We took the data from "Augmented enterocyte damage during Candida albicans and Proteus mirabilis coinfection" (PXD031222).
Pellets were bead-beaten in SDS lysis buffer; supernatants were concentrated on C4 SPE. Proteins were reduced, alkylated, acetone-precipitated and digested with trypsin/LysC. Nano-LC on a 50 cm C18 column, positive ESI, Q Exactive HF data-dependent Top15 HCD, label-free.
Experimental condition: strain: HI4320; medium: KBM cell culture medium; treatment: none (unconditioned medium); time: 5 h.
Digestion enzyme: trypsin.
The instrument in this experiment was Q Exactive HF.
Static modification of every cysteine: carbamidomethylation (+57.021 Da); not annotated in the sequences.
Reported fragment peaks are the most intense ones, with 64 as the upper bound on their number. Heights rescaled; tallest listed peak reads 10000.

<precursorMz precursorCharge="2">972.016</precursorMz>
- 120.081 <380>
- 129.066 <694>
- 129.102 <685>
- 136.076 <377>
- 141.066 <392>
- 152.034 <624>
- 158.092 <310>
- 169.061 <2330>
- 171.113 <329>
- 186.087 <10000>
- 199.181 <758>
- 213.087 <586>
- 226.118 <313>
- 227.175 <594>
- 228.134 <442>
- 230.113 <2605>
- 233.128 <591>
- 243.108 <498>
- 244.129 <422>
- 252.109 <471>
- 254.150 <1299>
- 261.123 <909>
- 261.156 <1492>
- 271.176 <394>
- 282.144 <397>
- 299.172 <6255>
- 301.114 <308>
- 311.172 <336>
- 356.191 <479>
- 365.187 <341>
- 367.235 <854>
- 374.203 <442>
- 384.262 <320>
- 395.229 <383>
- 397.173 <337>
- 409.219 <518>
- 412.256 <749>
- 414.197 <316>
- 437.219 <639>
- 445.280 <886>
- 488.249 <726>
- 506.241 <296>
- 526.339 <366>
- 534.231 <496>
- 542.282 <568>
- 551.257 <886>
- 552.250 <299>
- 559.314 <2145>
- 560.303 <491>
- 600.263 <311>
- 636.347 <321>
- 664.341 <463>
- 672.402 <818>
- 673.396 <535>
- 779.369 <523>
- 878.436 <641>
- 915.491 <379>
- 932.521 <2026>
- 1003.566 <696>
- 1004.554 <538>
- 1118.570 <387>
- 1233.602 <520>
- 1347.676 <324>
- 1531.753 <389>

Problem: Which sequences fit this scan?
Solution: GQLLGQLDDAPYINALNK
Conf.: firm, 99%

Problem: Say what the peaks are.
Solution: 261.156 (y2 +NK); 445.280 (y4 +AL); 559.314 (y5 +N); 672.402 (y6 +I); 932.521 (y8 +PY); 1003.566 (y9 +A); 1118.570 (y10 +D); 1233.602 (y11 +D); 1531.753 (y14 +GQL); 186.087 (b2 +GQ); 299.172 (b3 +L); 412.256 (b4 +L); 129.102 (y1-H2O); 244.129 (y2-NH3); 915.491 (y8-NH3); 169.061 (b2-NH3); 282.144 (b3-NH3); 395.229 (b4-NH3); 158.092 (a2); 271.176 (a3); 384.262 (a4); 171.113 (int LG); 199.181 (int LL-CO); 227.175 (int LL); 228.134 (int IN); 233.128 (int PY-CO); 261.123 (int PY); 414.197 (int GQLD); 488.249 (int PYIN); 136.076 (Y immonium)

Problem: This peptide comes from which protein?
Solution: HlyD-family secretion protein (PMI0618, B4ESV8, Proteus mirabilis), residues 68 to 85.

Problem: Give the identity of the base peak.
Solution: The ion observed at m/z 186.087 is b2. It represents the first 2 residues (GQ), charge 1+.

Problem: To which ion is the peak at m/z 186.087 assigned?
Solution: The peak at m/z 186.087 is assigned to b2, which represents the first 2 residues (GQ), charge 1+.